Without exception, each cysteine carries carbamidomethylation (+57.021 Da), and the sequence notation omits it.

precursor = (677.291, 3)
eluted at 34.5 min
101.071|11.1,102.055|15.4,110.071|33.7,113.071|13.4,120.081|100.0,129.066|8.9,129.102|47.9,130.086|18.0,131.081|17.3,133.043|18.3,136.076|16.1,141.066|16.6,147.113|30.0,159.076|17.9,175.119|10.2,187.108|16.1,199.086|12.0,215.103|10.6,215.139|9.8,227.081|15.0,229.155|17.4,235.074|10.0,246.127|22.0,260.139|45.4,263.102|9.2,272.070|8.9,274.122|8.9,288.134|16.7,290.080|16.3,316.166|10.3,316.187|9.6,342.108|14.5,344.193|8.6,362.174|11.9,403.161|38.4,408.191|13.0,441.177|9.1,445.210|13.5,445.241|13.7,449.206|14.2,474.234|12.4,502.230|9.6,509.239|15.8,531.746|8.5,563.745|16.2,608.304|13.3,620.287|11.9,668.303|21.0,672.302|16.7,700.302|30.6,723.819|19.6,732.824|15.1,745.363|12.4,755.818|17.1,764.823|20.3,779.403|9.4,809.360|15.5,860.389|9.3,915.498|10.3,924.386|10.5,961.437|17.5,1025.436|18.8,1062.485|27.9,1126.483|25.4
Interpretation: GTFD[Dehydrated]VECLTTDHYTGGM[Oxidation]K
Certainty: 85%
Next best: anything else (15%)
Modified residues: dehydration on D4 and oxidation on M17 | Elemental formula: C86H128N22O31S2 | Calculated mass: 2028.8557 Da | Matched intensity: 75% | Cleavages seen: 13 of 17 | Taxon: Mus musculus | Residues whose order the peaks leave open: G1-T2, F3-D4, G15-M17
Marked peaks: 102.055 (immonium E) | 110.071 (immonium H) | 120.081 (immonium F) | 129.102 (y1-H2O) | 130.086 (y1-NH3) | 131.081 (a2) | 133.043 (immonium C(cam)) | 136.076 (immonium Y) | 141.066 (b2-H2O) | 147.113 (y1) | 159.076 (b2) | 215.139 (internal LT) | 246.127 (internal CL-CO) | 272.070 (internal EC-H2O) | 274.122 (internal CL) | 288.134 (b3-H2O) | 290.080 (internal EC) | 316.187 (internal LTT) | 344.193 (y4-CH4SO) | 403.161 (b4) | 408.191 (y4) | 445.210 (internal TFD[Dehydrated]V) | 445.241 (y5-CH4SO) | 474.234 (a5) | 502.230 (b5) | 509.239 (y5) | 531.746 (y10-CH4SO++) | 563.745 (y10++) | 608.304 (y6-CH4SO) | 620.287 (y11++) | 668.303 (y12-CH4SO++) | 672.302 (y6) | 700.302 (y12++) | 732.824 (y13-CH4SO++) | 745.363 (y7-CH4SO) | 755.818 (y13-H2O++) | 764.823 (y13++) | 809.360 (y7) | 860.389 (y8-CH4SO) | 924.386 (y8) | 961.437 (y9-CH4SO) | 1025.436 (y9) | 1062.485 (y10-CH4SO) | 1126.483 (y10)

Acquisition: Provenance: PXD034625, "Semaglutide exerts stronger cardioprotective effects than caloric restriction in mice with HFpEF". Sampled organism(s): Mus musculus. Recorded for this sample: material: blood plasma. Digest: trypsin. Fragmentation method: HCD.